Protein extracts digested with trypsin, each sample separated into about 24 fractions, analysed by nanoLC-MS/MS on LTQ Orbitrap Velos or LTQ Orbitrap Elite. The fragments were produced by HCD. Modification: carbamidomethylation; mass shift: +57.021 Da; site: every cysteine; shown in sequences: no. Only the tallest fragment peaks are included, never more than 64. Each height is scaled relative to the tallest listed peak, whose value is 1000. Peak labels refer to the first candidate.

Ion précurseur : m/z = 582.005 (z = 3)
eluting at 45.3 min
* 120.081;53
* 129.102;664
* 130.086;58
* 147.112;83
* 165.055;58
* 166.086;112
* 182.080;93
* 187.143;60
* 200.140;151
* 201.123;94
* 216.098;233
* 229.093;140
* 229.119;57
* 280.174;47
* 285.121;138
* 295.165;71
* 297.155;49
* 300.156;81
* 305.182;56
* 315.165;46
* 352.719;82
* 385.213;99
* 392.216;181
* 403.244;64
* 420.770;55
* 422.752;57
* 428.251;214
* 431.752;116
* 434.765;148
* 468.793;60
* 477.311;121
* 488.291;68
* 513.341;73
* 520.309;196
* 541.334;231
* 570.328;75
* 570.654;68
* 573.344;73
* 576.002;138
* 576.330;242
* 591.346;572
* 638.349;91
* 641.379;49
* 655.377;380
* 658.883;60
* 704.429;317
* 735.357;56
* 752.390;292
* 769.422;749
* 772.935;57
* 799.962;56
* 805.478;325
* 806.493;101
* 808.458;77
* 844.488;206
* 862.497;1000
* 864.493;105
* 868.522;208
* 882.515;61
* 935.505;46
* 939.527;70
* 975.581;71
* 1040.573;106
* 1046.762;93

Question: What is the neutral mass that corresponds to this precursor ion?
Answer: 1742.993 Da, i.e. (m/z − 1.00728) × 3.

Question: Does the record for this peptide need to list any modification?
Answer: Modifications to report: none.

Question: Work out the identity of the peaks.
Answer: [(147.112, "y1"), (305.182, "y3"), (392.216, "y4"), (520.309, "y5"), (591.346, "y6"), (704.429, "y7"), (352.719, "y7 2+"), (805.478, "y8"), (403.244, "y8 2+"), (862.497, "y9"), (431.752, "y9 2+"), (975.581, "y10"), (488.291, "y10 2+"), (658.883, "y13 2+"), (772.935, "y15 2+"), (808.458, "y16 2+"), (200.140, "b2"), (315.165, "b3"), (428.251, "b4"), (541.334, "b5"), (655.377, "b6"), (769.422, "b7"), (385.213, "b7 2+"), (882.515, "b8"), (939.527, "b9"), (1040.573, "b10"), (129.102, "y1-H2O"), (130.086, "y1-NH3"), (573.344, "y6-H2O"), (844.488, "y9-H2O"), (422.752, "y9-H2O 2+"), (297.155, "b3-H2O"), (638.349, "b6-NH3"), (752.390, "b7-NH3"), (864.493, "b8-H2O"), (513.341, "a5"), (576.002, "precursor-H2O 3+"), (576.330, "precursor-NH3 3+"), (201.123, "internal DL-CO"), (229.093, "internal NN"), (229.119, "internal DL"), (300.156, "internal ADL")]

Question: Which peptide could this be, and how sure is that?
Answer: KADLINNLGTIAKSGTK
Match confidence: high, 99%

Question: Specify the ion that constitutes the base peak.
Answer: mz=862.497; ion=y9; description=the last 9 residues (GTIAKSGTK), charge 1+